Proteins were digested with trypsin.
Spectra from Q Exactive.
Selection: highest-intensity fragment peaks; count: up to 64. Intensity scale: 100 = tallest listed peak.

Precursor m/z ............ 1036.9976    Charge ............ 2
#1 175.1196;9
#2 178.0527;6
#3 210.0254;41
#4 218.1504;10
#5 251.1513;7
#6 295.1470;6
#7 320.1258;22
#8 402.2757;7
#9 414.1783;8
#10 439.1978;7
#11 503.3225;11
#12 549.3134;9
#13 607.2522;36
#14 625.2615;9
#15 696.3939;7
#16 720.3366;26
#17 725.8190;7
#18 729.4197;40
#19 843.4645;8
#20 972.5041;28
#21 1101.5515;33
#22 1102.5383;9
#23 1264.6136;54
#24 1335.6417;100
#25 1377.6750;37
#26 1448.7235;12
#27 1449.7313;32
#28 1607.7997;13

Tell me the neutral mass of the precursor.
Taking the proton mass 1.00728 off the m/z and then multiplying by 2 gives 2071.981 Da.

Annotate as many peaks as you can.
218.15 y2+ +AK
402.28 y4+ +AL
503.32 y5+ +T
729.42 y7+ +PE
843.46 y8+ +N
972.50 y9+ +E
1101.55 y10+ +E
1264.61 y11+ +Y
1335.64 y12+ +A
1448.72 y13+ +I
320.13 b3+ +GDF
625.26 b6+ +FGT
607.25 b6-H2O+
720.34 b7-H2O+
295.15 FF internal

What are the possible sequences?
{"GDFFGTIAYEENPETALAK": "confident, 99%"}

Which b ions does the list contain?
b3 and b6.

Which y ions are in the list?
y2, y4, y5, y7, y8, y9, y10, y11, y12 and y13.

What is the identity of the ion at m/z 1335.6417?
Identity of m/z 1335.6417: y12+ - the last 12 residues (AYEENPETALAK), charge 1+.